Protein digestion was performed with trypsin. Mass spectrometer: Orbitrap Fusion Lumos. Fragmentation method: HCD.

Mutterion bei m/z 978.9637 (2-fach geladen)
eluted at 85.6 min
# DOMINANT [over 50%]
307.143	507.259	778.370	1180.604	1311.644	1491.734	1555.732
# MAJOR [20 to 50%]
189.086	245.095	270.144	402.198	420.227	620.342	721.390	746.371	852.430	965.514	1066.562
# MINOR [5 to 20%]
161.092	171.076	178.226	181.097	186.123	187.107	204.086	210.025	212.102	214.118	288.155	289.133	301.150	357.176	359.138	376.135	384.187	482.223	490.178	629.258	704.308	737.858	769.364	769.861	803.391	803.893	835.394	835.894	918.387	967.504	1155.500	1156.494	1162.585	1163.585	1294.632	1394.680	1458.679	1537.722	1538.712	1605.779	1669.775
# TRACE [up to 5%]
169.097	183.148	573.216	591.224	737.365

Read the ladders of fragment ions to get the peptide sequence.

Precursor at m/z 978.9637 and 2+, hence neutral mass 1955.913 Da.

Reading the y ions from the C-terminus, with water plus a proton (19.018) as the start:
y2 307.143: +288.125 = a gap that may be C(+57.02) + K (this step gives no order)
y3 420.227: +113.084 = L/I
y4 507.259: +87.032 = S
y5 620.342: +113.083 = L/I
y6 721.390: +101.048 = T
y7 852.430: +131.040 = M
y8 965.514: +113.084 = L/I
y9 1066.562: +101.048 = T
y10 1180.604: +114.042 = N
y11 1311.644: +131.040 = M
y12 1458.679: +147.035 = M(+15.99)
y13 1555.732: +97.053 = P
y14 1669.775: +114.043 = N
From the end of the y ladder to the whole peptide (MH+): 287.15 = a gap that may be M + R, or T + W (this step gives no order)

b series, N-terminal residue first, counted from a proton (1.007):
b2 189.086: +188.079 = a gap that may be G + M, or S + T (this step gives no order)
b3 288.155: +99.069 = V
b4 402.198: +114.043 = N

Putting the steps together: {188.079}VNPM(+15.99)MNTLMTLSL{288.125}. This is not a full sequence. Mass does not tell L from I, so L stands for either.

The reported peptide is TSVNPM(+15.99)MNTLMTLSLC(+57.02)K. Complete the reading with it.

TS accounts for the 188.079 gap (calc. 188.080).
C(+57.02)K accounts for the 288.125 gap (calc. 288.126).
Total: 1955.919 Da calculated, 1955.913 Da from the precursor.

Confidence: 98%
Peak assignments: 778.370 is y(13)++, 1555.732 is y(13), 1311.644 is y(11), 507.259 is y(4), 1180.604 is y(10), 1491.734 is y(13)-CH4SO, 307.143 is y(2), 721.390 is y(6), 270.144 is b(3)-H2O, 852.430 is y(7), 1066.562 is y(9), 245.095 is PM(+15.99) internal, 965.514 is y(8), 746.371 is y(13)-CH4SO++, 402.198 is b(4), 189.086 is b(2), 420.227 is y(3), 620.342 is y(5), 214.118 is VN internal, 490.178 is NPM(+15.99)M internal, 769.861 is y(13)-NH3++, 769.364 is y(13)-H2O++, 1458.679 is y(12), 161.092 is a(2), 288.155 is b(3), 376.135 is PM(+15.99)M internal, 301.150 is SVN internal, 835.894 is y(14)++ M+1, 629.258 is b(6)-NH3, 1394.680 is y(12)-CH4SO, 171.076 is b(2)-H2O, 1669.775 is y(14), 1163.585 is y(10)-NH3, 359.138 is NPM(+15.99) internal, 803.893 is y(14)-CH4SO++ M+1, 187.107 is SV internal, 384.187 is b(4)-H2O, 1162.585 is y(10)-H2O, 482.223 is b(5)-NH3, 186.123 is VN-CO internal, 212.102 is NP internal, 1605.779 is y(14)-CH4SO, 835.394 is y(14)++, 1538.712 is y(13)-NH3, 289.133 is y(2)-H2O, 704.308 is PM(+15.99)MNTL internal, 803.391 is y(14)-CH4SO++, 591.224 is PM(+15.99)MNT internal, 169.097 is SV-H2O internal